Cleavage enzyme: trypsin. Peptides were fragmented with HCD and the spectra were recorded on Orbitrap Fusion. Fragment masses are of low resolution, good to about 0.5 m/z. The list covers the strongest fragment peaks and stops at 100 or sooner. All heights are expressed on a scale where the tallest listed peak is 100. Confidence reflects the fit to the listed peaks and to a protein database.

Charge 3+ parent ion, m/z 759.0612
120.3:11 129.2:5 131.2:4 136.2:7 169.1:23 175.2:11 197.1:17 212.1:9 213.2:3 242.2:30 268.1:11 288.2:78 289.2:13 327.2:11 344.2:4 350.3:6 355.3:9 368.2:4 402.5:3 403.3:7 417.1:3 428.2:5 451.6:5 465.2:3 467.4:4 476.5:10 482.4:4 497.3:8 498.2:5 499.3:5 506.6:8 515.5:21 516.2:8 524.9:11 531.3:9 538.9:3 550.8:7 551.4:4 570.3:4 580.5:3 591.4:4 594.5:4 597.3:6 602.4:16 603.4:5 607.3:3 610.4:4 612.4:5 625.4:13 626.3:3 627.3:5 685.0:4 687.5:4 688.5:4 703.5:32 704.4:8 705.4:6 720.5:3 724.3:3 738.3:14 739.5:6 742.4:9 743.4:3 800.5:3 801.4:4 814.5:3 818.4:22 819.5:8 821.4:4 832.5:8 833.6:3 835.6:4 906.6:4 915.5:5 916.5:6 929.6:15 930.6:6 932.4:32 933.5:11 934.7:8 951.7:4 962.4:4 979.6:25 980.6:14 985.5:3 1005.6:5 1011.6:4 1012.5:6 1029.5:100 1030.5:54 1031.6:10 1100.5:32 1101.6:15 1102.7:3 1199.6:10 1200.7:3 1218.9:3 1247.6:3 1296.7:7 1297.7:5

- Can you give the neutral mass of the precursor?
  M = (m/z − 1.00728) × 3 = 2274.162 Da.

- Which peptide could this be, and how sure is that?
  IQLKEGYFPVAPNDTAQDIR (firm, 99%)

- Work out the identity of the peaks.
  175.2 = y1, 288.2 = y2, 403.3 = y3, 531.3 = y4, 602.4 = y5, 703.5 = y6, 818.4 = y7, 932.4 = y8, 1029.5 = y9, 515.5 = y9^2, 1100.5 = y10, 1199.6 = y11, 1296.7 = y12, 242.2 = b2, 355.3 = b3, 612.4 = b5, 979.6 = b8, 538.9 = b9^2, 800.5 = y7-H2O, 801.4 = y7-NH3, 915.5 = y8-NH3, 1011.6 = y9-H2O, 1012.5 = y9-NH3, 594.5 = b5-H2O, 814.5 = b7-H2O, 327.2 = a3, 120.3 = Imm-F, 136.2 = Imm-Y, 603.4 = y5+i, 704.4 = y6+i, 819.5 = y7+i, 933.5 = y8+i, 980.6 = b8+i, 1030.5 = y9+i, 1101.6 = y10+i, 1200.7 = y11+i, 1297.7 = y12+i